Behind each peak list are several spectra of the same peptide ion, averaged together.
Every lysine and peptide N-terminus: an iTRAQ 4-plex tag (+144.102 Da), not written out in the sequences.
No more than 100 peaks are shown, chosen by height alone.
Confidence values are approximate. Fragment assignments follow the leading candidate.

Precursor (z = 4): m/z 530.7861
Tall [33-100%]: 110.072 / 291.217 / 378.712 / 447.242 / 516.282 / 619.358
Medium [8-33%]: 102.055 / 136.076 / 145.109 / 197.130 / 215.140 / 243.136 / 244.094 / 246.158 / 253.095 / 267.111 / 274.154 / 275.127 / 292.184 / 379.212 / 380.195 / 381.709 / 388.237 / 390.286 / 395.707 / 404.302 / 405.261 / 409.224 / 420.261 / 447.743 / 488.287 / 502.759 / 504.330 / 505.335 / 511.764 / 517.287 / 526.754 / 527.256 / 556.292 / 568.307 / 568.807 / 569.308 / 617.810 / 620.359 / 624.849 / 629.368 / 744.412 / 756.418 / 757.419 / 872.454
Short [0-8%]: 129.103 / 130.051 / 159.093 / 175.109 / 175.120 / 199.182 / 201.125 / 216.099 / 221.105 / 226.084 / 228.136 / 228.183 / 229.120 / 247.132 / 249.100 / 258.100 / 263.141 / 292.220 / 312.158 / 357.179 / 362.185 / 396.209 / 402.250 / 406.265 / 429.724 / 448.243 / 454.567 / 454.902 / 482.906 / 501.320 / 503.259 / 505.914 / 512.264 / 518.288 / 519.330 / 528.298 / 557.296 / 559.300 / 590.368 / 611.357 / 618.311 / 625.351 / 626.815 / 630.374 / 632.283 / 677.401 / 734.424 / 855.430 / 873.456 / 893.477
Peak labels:
291.22,y1 +K
405.26,y2 +N
504.33,y3 +V
619.36,y4 +D
756.42,y5 +H
378.71,y5++
893.48,y6 +H
447.24,y6++
511.76,y7++ +E
568.31,y8++ +L
624.85,y9++ +I
274.15,b1 +E
516.28,b3 +LE
629.37,b4 +I
872.45,b6 +NE
388.24,y2-NH3
502.76,y7-H2O++
559.30,y8-H2O++
611.36,b4-H2O
855.43,b6-NH3
246.16,a1
488.29,a3
215.14,internal-LE-CO
216.10,internal-NE-CO
226.08,internal-NE-H2O
228.14,internal-IN
243.14,internal-LE
244.09,internal-NE
247.13,internal-HH-CO
249.10,internal-EH-H2O
253.10,internal-HD
267.11,internal-EH
275.13,internal-HH
357.18,internal-EIN
362.19,internal-LEH-H2O
380.20,internal-LEH
102.06,Imm-E
110.07,Imm-H
145.11,cleaved tag
292.22,y1 M+1
379.21,y5++ M+1
406.27,y2 M+1
447.74,y6++ M+1
448.24,y6++ M+2
503.26,y7-H2O++ M+1
505.34,y3 M+1
512.26,y7++ M+1
517.29,b3 M+1
518.29,b3 M+2
568.81,y8++ M+1
569.31,y8++ M+2
620.36,y4 M+1
625.35,y9++ M+1
630.37,b4 M+1
757.42,y5 M+1
873.46,b6 M+1
Peptide call: ELEINEILEHHDVNK (99%)
Modified residues: only the fixed ones
Formula: C87[13C]6H150N24[15N]2O30
Calculated monoisotopic mass: 2119.1153 Da
Explained intensity: 75%
Protein's organism: Plasmodium falciparum

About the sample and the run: The biological source of the sample is Plasmodium falciparum. Ion dissociation was performed by HCD.